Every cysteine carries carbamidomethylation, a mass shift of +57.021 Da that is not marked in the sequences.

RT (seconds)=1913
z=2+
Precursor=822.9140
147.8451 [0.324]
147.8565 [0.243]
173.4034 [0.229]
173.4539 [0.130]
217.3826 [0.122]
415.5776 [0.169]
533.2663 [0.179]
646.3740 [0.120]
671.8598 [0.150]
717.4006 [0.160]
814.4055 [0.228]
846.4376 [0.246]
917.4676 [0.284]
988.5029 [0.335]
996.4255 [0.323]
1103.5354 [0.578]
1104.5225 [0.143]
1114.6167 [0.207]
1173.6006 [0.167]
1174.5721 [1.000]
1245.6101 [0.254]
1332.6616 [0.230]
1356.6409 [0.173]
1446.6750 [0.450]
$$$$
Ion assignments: 533.27 is y5; 717.40 is y7 +AL; 846.44 is y8 +E; 917.47 is y9 +A; 988.50 is y10 +A; 1103.54 is y11 +D; 1174.57 is y12 +A; 1245.61 is y13 +A; 1332.66 is y14 +S; 1446.68 is y15 +N; 814.41 is precursor-17^2
Likeliest peptide: VVNSAADAAEALASAQ[Deamidated]R, 90%
Mods: deamidation on Q16 | Elemental formula: C67H113N21O27 | Theoretical neutral mass: 1643.8115 Da | Precursor error: +1.2 ppm | Intensity explained: 61% | Backbone bonds with an ion: 10 of 16

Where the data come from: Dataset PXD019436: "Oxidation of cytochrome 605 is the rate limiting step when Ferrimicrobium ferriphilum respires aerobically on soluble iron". Sample from Ferrimicrobium acidiphilum DSM 19497. Experimental condition: strain: DSM 19497; material: cells. The protein sample was treated with trypsin for digestion. The instrument in this experiment was Orbitrap Fusion; ions were fragmented by HCD.